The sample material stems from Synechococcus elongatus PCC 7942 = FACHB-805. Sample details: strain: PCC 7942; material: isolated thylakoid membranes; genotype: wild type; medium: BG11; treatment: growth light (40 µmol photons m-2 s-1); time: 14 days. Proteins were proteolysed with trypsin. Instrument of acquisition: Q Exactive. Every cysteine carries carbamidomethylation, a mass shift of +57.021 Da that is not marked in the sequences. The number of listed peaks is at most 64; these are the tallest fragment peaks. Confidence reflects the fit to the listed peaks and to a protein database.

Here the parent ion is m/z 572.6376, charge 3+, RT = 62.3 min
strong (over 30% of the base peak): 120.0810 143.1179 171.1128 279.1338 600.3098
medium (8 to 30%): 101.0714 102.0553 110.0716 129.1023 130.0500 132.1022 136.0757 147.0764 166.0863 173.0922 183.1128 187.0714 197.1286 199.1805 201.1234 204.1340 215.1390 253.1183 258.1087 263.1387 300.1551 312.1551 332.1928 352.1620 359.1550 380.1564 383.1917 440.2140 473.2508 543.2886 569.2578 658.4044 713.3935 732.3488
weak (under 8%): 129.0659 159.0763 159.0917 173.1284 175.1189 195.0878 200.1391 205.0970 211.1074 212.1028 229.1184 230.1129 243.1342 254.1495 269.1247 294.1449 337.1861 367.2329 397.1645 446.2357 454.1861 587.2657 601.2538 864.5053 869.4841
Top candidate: EVTAGEIFGVLGPNGAGK
Estimated confidence: very strong
Modified residues: none
Chemical formula: C76H122N20O25
Matched intensity: 44%
Cleavages seen: 9 of 17
Protein: ATPase (Synpcc7942_2148, Q31L91)
Taxon: Synechococcus elongatus
Order taken from the database: E1-V2, T3-E6, I7-F8, G9-V10, G15-A16, G17-K18
Fragment matches: [(120.0810, "F immonium"), (600.3098, "y7"), (201.1234, "a2"), (543.2886, "y6"), (713.3935, "y8"), (300.1551, "GEI internal"), (102.0553, "a1"), (129.1023, "y1-H2O"), (332.1928, "y4"), (258.1087, "AGE internal"), (440.2140, "b5-H2O"), (204.1340, "y2"), (569.2578, "b6-H2O"), (312.1551, "b3-H2O"), (359.1550, "TAGE internal"), (383.1917, "b4-H2O"), (269.1247, "GPN internal"), (229.1184, "b2"), (587.2657, "b6"), (869.4841, "y10"), (230.1129, "TAG internal"), (446.2357, "y5"), (367.2329, "VLGP internal"), (212.1028, "TAG-H2O internal"), (211.1074, "b2-H2O")]